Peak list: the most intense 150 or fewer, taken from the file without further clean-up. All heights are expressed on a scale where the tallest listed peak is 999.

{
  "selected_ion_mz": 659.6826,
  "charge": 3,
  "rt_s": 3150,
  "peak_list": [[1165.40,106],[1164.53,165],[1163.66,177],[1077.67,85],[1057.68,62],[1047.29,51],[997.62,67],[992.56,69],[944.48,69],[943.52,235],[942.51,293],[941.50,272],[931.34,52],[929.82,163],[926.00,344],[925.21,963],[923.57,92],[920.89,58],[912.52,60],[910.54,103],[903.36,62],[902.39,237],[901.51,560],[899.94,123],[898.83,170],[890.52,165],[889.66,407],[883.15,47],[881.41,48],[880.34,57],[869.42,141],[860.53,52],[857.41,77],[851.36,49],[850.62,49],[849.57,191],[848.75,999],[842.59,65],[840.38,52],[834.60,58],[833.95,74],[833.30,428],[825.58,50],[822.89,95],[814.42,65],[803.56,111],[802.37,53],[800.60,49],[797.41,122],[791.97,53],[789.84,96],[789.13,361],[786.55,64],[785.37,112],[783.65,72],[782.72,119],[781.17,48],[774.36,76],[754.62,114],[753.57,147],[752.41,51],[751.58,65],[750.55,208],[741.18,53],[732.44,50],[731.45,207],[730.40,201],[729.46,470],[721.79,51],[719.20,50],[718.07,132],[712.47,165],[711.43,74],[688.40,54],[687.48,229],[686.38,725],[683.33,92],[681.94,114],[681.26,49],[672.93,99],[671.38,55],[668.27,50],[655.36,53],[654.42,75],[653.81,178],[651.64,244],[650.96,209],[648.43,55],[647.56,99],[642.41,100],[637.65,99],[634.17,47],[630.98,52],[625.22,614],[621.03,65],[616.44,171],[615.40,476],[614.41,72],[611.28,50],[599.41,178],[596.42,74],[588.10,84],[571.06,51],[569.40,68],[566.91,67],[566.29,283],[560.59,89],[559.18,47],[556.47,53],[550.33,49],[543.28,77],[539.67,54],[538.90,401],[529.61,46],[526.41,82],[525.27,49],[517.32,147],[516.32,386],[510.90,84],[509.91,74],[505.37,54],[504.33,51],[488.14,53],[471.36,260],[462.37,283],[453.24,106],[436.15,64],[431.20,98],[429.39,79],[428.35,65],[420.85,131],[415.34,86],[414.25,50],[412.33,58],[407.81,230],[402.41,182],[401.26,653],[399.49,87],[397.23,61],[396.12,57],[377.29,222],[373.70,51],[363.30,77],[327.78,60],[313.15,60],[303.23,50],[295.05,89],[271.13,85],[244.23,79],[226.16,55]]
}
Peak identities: {"401.26": "y3", "516.32": "y4", "615.40": "y5", "686.38": "y6", "407.81": "y7^2", "538.90": "y9^2", "625.22": "y11^2", "718.07": "y13^2", "782.72": "y14^2", "833.30": "y15^2", "889.66": "y16^2", "925.21": "y17^2", "313.15": "b3", "414.25": "b4", "543.28": "b5", "614.41": "b6", "729.46": "b7", "901.51": "b9", "681.94": "b13^2", "731.45": "b14^2", "789.13": "b15^2", "653.81": "parent-H2O^3", "402.41": "y3+i", "517.32": "y4+i", "616.44": "y5+i", "687.48": "y6+i", "730.40": "b7+i", "902.39": "b9+i"}
Top candidate: KALTEADGDFDKAVDLLR
Match confidence: 99%
Could also be: none in contention
Molecular formula: C86H141N23O30
Calculated mass: 1976.0215 Da
Precursor mass error: +2.3 ppm
Bonds covered: 13 of 17
Measured neutral mass: 1976.026 Da
Stretches of unproven order: G8-D9, F10-D11, L16-R18

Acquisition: The material is from Cutibacterium granulosum DSM 20700. The proteins were cleaved with trypsin. These are CID spectra acquired on Orbitrap Fusion Lumos. Low-resolution MS/MS; allow 0.5 m/z on fragment masses.